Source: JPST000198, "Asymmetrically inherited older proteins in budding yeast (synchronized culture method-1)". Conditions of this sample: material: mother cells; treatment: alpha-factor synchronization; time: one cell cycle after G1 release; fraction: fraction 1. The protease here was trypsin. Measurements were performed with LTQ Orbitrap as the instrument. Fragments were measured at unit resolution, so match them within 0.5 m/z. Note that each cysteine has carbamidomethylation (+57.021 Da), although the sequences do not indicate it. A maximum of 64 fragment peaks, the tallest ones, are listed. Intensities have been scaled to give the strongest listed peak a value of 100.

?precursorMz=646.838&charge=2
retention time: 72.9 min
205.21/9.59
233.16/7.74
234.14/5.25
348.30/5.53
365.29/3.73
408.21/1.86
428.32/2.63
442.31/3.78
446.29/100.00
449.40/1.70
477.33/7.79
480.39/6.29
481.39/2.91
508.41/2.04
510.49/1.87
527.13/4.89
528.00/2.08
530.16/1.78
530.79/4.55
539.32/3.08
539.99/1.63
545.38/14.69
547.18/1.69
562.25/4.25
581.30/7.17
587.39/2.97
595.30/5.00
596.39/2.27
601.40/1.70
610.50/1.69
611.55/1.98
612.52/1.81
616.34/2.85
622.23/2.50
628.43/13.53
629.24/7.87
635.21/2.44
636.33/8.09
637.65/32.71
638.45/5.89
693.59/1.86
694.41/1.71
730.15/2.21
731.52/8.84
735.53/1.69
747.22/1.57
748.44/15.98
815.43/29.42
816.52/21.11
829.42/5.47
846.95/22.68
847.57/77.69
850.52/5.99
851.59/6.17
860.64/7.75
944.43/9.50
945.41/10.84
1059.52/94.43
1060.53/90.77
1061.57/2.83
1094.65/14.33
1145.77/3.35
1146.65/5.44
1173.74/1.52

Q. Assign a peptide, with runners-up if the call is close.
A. SRYNRAVPDSK 0.95

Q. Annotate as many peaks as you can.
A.
428.32	y4-H2O
446.29	y4
545.38	y5
616.34	y6
637.65	precursor-H2O 2+
731.52	b6-NH3
748.44	b6
829.42	b7-H2O
847.57	b7
944.43	b8
1059.52	b9
1146.65	b10

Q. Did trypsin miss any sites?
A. Missed cleavages: 2; C-terminal to R2 and R5.

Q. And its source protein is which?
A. Large ribosomal subunit protein uL16 (RPL10, P41805), residues 20 to 30.

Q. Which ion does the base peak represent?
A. The peak at m/z 446.29 is assigned to y4, which represents the last 4 residues (PDSK), charge 1+.

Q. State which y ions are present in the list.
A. y4, y5 and y6.